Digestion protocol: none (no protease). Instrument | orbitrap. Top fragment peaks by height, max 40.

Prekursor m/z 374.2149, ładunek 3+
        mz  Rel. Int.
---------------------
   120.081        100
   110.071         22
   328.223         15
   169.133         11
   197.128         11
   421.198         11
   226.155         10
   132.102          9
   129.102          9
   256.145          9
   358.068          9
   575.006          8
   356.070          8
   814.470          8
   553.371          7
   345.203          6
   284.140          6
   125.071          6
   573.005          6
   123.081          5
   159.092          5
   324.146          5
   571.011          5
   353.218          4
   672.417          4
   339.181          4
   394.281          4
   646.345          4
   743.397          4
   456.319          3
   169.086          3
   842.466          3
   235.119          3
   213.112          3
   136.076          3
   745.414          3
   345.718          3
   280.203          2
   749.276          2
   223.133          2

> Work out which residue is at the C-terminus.
L/I (leucine or isoleucine).

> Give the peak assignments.
* 110.071 = imm. H
* 120.081 = imm. F
* 132.102 = y1
* 159.092 = imm. W
* 169.133 = int PV-28
* 197.128 = int PV
* 226.155 = int PK
* 235.119 = int HP
* 256.145 = int PW-28
* 284.140 = int PW
* 324.146 = int WH
* 328.223 = y3
* 345.718 = y6^2
* 421.198 = int PWH
* 456.319 = y4
* 553.371 = y5
* 646.345 = int PWHPK
* 743.397 = int PWHPKP

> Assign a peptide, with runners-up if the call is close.
FPWHPKPVL
Chance of being right: 99%